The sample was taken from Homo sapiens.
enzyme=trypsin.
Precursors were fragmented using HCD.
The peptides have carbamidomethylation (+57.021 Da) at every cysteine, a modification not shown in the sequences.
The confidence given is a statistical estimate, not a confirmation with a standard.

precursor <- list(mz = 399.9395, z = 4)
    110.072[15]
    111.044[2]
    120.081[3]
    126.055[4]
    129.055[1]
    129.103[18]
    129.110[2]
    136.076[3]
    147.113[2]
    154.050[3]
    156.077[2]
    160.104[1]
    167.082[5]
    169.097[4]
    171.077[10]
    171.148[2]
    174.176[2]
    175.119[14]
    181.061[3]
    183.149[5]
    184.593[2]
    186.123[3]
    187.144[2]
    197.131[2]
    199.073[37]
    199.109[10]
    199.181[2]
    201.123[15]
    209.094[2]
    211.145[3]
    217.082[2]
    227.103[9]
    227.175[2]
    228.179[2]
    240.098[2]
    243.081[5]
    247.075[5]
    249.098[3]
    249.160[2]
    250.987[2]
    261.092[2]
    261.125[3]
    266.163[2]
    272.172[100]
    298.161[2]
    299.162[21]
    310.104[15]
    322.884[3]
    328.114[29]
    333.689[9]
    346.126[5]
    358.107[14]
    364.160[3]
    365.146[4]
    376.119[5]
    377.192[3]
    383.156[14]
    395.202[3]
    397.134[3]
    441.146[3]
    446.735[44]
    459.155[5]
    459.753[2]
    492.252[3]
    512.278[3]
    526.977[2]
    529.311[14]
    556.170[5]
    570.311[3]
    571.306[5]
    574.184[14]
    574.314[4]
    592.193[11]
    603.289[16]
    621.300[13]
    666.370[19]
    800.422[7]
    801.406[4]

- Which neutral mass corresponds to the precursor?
  The value is 1595.729 Da, the product of (m/z − 1.00728) and 4.

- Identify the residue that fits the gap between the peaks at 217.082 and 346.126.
  Delta = 129.044; match: glutamate (E) (residue mass 129.043).

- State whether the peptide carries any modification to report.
  No, nothing to report.

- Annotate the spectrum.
  175.119 y1, 272.172 y2, 529.311 y4, 666.370 y5, 333.689 y5(2+), 446.735 y7(2+), 298.161 y7(3+), 217.082 b2, 346.126 b3, 592.193 b5, 199.073 b2-18, 328.114 b3-18, 459.155 b4-18, 574.184 b5-18, 183.149 int(LP-28), 199.109 int(PE-28), 209.094 int(PE-18), 211.145 int(LP), 227.103 int(PE), 243.081 int(EM-18), 247.075 int(MD), 261.092 int(EM), 266.163 int(HK), 358.107 int(EMD-18), 364.160 int(PEH), 376.119 int(EMD), 377.192 int(EHK-18), 395.202 int(EHK), 621.300 int(PEHKE), 110.072 immonium H

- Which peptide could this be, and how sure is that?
  ESEMDLPEHKEPR, probability 0.99

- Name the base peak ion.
  m/z 272.172 is assigned as y2, that is, the last 2 residues (PR), charge 1+.

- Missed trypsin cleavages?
  Missed after K10; count 1.

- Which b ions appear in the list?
  b2, b3 and b5.